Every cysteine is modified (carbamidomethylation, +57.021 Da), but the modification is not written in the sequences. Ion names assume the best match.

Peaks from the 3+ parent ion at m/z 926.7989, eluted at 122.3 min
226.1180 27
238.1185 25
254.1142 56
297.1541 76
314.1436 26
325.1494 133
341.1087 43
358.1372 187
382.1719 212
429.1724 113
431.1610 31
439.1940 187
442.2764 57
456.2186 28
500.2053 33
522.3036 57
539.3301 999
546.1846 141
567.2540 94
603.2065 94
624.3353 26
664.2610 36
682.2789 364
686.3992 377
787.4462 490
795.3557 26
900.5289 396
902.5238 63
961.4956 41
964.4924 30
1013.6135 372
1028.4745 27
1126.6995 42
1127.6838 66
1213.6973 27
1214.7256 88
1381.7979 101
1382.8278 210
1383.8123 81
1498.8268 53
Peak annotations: 442.2764 is y4, 539.3301 is y5, 686.3992 is y6, 787.4462 is y7, 900.5289 is y8, 1013.6135 is y9, 1126.6995 is y10, 254.1142 is b3, 325.1494 is b4, 382.1719 is b5, 439.1940 is b6, 567.2540 is b7, 682.2789 is b8, 795.3557 is b9, 522.3036 is y5-NH3, 226.1180 is a3, 297.1541 is a4, 314.1436 is int AGGQ, 358.1372 is int GGQD, 431.1610 is int PADM[Oxidation], 546.1846 is int PADM[Oxidation]D
ID: [Gln->pyro-Glu]-QAAAGGQDLGPADM[Oxidation]DPASILLTFPPGLR
Confidence in the match: 99%
Precursor error: +2.0 ppm; Bonds covered: 14 of 27; Taxon: Sordaria macrospora; Precursor neutral mass: 2777.375 Da; Residues whose order the peaks leave open: Q1-A3, G10-S18, P25-R28

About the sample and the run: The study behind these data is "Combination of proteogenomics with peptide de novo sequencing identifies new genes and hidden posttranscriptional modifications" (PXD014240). Source species: Sordaria macrospora. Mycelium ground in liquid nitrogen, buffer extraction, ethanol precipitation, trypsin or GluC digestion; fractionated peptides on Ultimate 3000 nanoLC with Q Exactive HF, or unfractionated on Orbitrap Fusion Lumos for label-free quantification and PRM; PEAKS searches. Sample conditions: strain: R19027 (wild type); genotype: wild type; genome: PRJNA391581; material: mycelium; time: 7 days; medium: BMM liquid medium; method: trypsin digestion, pH 8. For digestion, trypsin was used.